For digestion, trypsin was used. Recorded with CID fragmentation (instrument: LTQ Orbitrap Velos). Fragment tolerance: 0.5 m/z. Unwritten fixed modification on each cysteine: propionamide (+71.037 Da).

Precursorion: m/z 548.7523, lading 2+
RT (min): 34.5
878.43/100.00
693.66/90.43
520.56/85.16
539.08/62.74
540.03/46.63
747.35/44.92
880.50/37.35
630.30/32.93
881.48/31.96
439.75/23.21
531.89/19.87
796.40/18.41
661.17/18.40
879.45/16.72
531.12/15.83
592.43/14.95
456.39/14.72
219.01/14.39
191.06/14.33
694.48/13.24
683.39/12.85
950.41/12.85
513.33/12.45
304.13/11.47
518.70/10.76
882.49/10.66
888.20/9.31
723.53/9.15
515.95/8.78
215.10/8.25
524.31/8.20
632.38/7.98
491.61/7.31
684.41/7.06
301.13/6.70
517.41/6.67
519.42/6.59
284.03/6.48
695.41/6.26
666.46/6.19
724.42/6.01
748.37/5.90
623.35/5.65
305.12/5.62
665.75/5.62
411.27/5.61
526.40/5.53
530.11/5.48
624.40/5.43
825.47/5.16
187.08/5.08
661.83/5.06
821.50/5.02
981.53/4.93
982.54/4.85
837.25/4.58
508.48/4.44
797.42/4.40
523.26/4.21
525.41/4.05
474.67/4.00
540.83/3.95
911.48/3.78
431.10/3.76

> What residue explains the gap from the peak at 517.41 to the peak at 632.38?
The interval measures 114.97 and matches aspartate (D), residue mass 115.03.

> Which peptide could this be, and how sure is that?
AFMDDQEIK
Certainty: 0.99

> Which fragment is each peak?
y7 878.43
y6 747.35
y7^2+ 439.75
y7 isotope 879.45
b2 219.01
a2 191.06
b8 950.41
y8^2+ 513.33
y5 632.38
y4 517.41
y6 isotope 748.37
b7 837.25

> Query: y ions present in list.
y4, y5, y6, y7 and y8.

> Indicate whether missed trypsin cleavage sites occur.
It has none.

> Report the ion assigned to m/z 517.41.
The peak at m/z 517.41 is assigned to y4, which represents the last 4 residues (QEIK), charge 1+.